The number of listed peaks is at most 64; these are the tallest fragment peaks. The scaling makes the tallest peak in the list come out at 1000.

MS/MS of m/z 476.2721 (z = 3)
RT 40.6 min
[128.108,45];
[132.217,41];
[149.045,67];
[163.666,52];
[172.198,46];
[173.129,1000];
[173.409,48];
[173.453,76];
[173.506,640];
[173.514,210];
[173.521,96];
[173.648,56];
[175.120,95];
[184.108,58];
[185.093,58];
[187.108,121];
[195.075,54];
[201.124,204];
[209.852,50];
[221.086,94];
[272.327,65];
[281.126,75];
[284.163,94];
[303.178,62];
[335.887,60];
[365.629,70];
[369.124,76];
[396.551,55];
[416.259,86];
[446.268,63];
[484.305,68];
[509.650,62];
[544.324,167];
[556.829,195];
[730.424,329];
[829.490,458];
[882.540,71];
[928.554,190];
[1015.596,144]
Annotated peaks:
| m/z | ion |
|---|---|
| 175.120 | y1 +R |
| 303.178 | y2 +Q |
| 416.259 | y3 +L |
| 544.324 | y4 +Q |
| 730.424 | y5 +K[Carboxymethyl] |
| 829.490 | y6 +V |
| 928.554 | y7 +V |
| 1015.596 | y8 +S |
| 556.829 | y9++ +P |
| 201.124 | b2 +SI |
| 173.129 | a2 |
| 185.093 | internal-PS |
| 187.108 | internal-SV |
| 284.163 | internal-PSV |
Best match: SINPSVVK[Carboxymethyl]QLQR
P(correct): 0.75
Other candidates: none close
Neutral mass: 1425.794 Da

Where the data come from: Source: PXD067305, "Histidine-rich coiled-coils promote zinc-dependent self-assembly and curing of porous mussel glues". Sample species: Mytilus edulis. Enzyme used for proteolysis: trypsin. MS instrument: Orbitrap Fusion.